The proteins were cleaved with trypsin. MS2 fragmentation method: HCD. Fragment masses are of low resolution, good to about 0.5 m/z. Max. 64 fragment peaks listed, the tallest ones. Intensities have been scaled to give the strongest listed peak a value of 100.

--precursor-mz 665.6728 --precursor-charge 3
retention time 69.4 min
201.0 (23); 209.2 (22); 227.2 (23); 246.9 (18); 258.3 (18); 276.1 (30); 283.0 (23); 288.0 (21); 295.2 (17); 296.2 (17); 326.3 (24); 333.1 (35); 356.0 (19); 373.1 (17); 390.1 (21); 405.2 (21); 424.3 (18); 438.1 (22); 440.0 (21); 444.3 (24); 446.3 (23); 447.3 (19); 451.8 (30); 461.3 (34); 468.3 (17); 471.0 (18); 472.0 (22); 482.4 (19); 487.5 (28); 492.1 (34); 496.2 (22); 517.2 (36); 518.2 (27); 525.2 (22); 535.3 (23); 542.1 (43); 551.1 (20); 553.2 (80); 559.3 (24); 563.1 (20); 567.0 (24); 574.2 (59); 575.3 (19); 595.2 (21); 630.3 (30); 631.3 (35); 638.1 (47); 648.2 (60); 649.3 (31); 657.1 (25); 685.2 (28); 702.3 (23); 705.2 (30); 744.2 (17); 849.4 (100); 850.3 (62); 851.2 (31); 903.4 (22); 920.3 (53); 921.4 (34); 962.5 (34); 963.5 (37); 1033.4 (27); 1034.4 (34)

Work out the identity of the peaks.
276.1: y2 +EK | 333.1: y3 +G | 574.2: y5 +IQ | 702.3: y6 +Q | 849.4: y7 +F | 595.2: y10^2 +NLI | 209.2: b2 +AH | 356.0: b3 +F | 471.0: b4 +D | 542.1: b5 +A | 705.2: b6 +Y | 920.3: b8 +TN | 1033.4: b9 +L | 517.2: b9^2 | 685.2: y6-NH3 | 451.8: b8-H2O^2 | 962.5: y16^2 or y8 | 575.3: y5 M+1 | 850.3: y7 M+1 | 921.4: b8 M+1

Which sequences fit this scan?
{"AHFDAYTNLIFQIQGEK": "99%"}